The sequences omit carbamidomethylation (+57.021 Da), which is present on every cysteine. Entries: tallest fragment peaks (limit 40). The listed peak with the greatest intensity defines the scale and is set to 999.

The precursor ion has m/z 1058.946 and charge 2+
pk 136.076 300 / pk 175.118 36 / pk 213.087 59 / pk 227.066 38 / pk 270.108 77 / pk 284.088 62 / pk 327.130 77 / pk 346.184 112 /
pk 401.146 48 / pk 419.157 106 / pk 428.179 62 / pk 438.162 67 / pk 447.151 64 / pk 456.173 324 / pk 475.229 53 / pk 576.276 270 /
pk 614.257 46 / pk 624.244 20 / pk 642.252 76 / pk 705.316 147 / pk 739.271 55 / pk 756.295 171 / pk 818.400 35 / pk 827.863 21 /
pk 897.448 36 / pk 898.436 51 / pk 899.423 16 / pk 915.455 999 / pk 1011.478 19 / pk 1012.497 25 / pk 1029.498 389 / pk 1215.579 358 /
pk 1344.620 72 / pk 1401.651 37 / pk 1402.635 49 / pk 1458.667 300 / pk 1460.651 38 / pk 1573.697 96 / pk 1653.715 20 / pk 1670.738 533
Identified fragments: 175.118 -> y1, 346.184 -> y3, 475.229 -> y4, 576.276 -> y5, 705.316 -> y6, 818.400 -> y7, 915.455 -> y8, 1029.498 -> y9, 1215.579 -> y10, 1344.620 -> y11, 1401.651 -> y12, 1458.667 -> y13, 1573.697 -> y14, 1670.738 -> y15, 227.066 -> b2, 284.088 -> b3, 447.151 -> b4, 897.448 -> y8-H2O, 898.436 -> y8-NH3, 1011.478 -> y9-H2O, 1653.715 -> y15-NH3, 419.157 -> a4, 213.087 -> internal-PD, 270.108 -> internal-PDG, 327.130 -> internal-PDGG, 456.173 -> internal-PDGGE, 642.252 -> internal-PDGGEW, 136.076 -> immonium Y
Candidate: EN[-17.0265]GYPDGGEWNPLETEGNR
ID confidence: moderate, 70%

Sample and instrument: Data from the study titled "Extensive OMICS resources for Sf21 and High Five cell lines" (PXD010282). Organisms in this study: Spodoptera frugiperda and Trichoplusia ni. The proteins underwent trypsin digestion. Fragment peaks have been charge-reduced to 1+ wherever their charge could be determined.